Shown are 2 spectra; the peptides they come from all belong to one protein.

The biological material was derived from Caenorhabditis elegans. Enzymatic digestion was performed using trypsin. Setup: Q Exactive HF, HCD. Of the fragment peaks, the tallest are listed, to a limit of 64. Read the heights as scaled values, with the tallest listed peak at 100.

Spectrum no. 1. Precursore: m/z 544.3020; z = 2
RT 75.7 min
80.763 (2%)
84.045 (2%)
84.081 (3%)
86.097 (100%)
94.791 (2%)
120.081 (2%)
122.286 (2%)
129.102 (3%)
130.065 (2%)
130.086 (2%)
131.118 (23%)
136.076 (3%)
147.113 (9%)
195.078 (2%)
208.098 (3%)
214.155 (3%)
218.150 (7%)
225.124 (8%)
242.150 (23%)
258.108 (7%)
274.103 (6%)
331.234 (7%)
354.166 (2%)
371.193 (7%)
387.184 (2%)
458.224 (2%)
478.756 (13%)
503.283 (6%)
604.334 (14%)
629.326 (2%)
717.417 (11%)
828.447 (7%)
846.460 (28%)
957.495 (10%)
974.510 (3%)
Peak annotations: imm. E-H2O (84.045) | imm. K-NH3 (84.081) | imm. L/I (86.097) | y1-H2O+ (129.102) | y1-NH3+ (130.086) | y1+ (147.113) | a2+ (214.155) | y2+ (218.150) | b2-NH3+ (225.124) | b2+ (242.150) | int(QE) (258.108) | int(TGD) (274.103) | y3+ (331.234) | b3-NH3+ (354.166) | b3+ (371.193) | y9-H2O++ (478.756) | y5+ (503.283) | y6+ (604.334) | y7+ (717.417) | y8-H2O+ (828.447) | y8+ (846.460) | y9-NH3+ (957.495) | y9+ (974.510)
Likeliest peptide: IQEITGDLAK
Confidence in the match: 0.99

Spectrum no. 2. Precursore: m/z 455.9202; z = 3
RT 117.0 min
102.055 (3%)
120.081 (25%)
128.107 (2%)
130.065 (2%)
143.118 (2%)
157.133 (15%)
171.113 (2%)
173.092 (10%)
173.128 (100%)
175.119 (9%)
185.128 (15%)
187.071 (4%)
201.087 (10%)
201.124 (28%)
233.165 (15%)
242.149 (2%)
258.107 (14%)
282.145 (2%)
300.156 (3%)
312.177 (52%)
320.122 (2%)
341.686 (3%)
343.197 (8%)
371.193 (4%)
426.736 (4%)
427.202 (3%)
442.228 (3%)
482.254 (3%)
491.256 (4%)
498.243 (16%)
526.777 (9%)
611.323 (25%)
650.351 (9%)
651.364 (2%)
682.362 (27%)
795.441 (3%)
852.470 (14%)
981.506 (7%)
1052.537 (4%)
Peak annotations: imm. E (102.055) | int(GL-CO) (143.118) | int(IA-CO) (157.133) | int(GL) (171.113) | int(AE-CO) (173.092) | a2+ (173.128) | y1+ (175.119) | int(IA) (185.128) | int(EG) (187.071) | int(AE) (201.087) | b2+ (201.124) | int(GLA) (242.149) | int(AEG) (258.107) | int(EGL-H2O) (282.145) | int(EGL) (300.156) | y2+ (312.177) | y6++ (341.686) | int(IAEG) (371.193) | y8++ (426.736) | y3+ (427.202) | y9-H2O++ (482.254) | y9++ (491.256) | y4+ (498.243) | y10++ (526.777) | y5+ (611.323) | y6+ (682.362) | y7+ (795.441) | y8+ (852.470) | y9+ (981.506) | y10+ (1052.537)
Likeliest peptide: SLIAEGLALADHR
Confidence in the match: 0.99

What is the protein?
Staphylococcal nuclease domain-containing protein 1 (tsn-1, Q19328).

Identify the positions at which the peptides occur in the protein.
IQEITGDLAK (503-512), SLIAEGLALADHR (865-877).

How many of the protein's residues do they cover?
Covered: 23 of 914 residues = 3%.